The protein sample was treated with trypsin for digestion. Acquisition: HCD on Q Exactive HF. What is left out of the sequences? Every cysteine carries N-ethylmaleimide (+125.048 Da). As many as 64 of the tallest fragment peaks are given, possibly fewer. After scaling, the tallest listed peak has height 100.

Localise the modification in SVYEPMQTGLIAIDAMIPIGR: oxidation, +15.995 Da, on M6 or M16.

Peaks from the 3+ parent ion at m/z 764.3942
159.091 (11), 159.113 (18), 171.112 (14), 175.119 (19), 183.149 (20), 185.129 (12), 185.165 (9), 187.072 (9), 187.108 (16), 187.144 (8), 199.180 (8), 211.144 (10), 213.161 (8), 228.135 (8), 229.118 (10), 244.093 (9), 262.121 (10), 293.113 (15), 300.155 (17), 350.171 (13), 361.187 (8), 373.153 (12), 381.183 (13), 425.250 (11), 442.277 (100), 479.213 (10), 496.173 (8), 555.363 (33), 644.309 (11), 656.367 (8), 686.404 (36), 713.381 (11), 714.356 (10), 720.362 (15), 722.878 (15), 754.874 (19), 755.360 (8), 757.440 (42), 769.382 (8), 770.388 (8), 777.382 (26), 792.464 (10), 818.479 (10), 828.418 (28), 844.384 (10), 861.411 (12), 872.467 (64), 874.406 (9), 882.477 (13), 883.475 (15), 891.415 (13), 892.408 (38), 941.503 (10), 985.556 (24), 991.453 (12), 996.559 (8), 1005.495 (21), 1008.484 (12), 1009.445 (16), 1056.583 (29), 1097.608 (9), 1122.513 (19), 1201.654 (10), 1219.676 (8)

The position is M6, as in SVYEPM[Oxidation]QTGLIAIDAMIPIGR. The signal assigned to y6 at 686.404, y7 at 757.440 and y8 at 872.467 is compatible with M6 and not with M16.

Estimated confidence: near certain, 99%
Matched peaks: a2 159.11 | int(GL) 171.11 | y1 175.12 | int(IP-CO) 183.15 | int(IA) 185.13 | int(DA) 187.07 | b2 187.11 | int(IP) 211.14 | int(ID) 229.12 | int(YE) 293.11 | int(AID) 300.16 | b3 350.17 | int(PM[Oxidation]Q) 373.15 | y4-NH3 425.25 | y4 442.28 | b4 479.21 | y5 555.36 | int(PM[Oxidation]QTGL) 644.31 | y6 686.40 | y7 757.44 | y8 872.47 | y9 985.56 | y10 1056.58 | b10 1122.51